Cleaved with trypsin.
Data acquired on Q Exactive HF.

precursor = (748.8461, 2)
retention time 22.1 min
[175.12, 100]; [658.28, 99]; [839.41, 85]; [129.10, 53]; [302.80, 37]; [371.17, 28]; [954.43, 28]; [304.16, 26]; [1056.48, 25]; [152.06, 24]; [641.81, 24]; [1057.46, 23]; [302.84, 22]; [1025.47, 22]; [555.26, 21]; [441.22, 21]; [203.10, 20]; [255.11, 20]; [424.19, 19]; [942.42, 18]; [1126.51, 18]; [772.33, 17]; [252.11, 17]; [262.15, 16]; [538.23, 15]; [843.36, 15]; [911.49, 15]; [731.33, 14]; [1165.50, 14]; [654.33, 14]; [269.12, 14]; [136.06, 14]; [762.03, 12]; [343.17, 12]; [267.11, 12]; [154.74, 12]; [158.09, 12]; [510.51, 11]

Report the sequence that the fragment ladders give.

The neutral mass of the precursor (m/z 748.8461, 2+) is 1495.678 Da.

y series, read from the C-terminus, starting from water plus a proton (19.018):
y1 175.12: +156.10 = R
y2 304.16: +129.04 = E
y3 441.22: +137.06 = H
y4 555.26: +114.04 = N
y5 654.33: +99.07 = V
y7 839.41: +185.08 = a gap (could be A + N, or G + Q, in either order)
y8 954.43: +115.02 = D
y9 1025.47: +71.04 = A
y10 1126.51: +101.04 = T
From the last y ion to the intact peptide (MH+): 370.17 = a gap of unknown composition

Stepping through the b ions from the N-terminus, beginning from a proton (1.007):
b? 371.17: +370.16 = a gap of unknown composition
b? 658.28: +287.11 = a gap (could be T + W, in either order)
b? 772.33: +114.05 = N
b? 843.36: +71.03 = A
b? 942.42: +99.06 = V
b? 1056.48: +114.06 = N
Subtracting water and the last b ion from MH+: 422.19 = a gap of unknown composition

Result: [370.16]TADNAVNHER, incomplete where a mass is shown.

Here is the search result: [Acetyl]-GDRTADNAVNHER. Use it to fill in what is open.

[Acetyl]-GDR accounts for the 370.16 gap (calc. 370.160).
Peptide mass: 1495.676 Da (calculated).

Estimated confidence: 0.99
Peaks accounted for: 175.12 = y1 | 658.28 = b6 | 839.41 = y7 | 371.17 = b3 | 954.43 = y8 | 304.16 = y2 | 1056.48 = b10 | 641.81 = y11++ | 1025.47 = y9 | 555.26 = y4 | 441.22 = y3 | 424.19 = y3-NH3 | 942.42 = b9 | 1126.51 = y10 | 772.33 = b7 | 252.11 = int(NH) | 538.23 = y4-NH3 | 843.36 = b8 | 654.33 = y5 | 343.17 = a3 | 267.11 = int(HE) | 158.09 = y1-NH3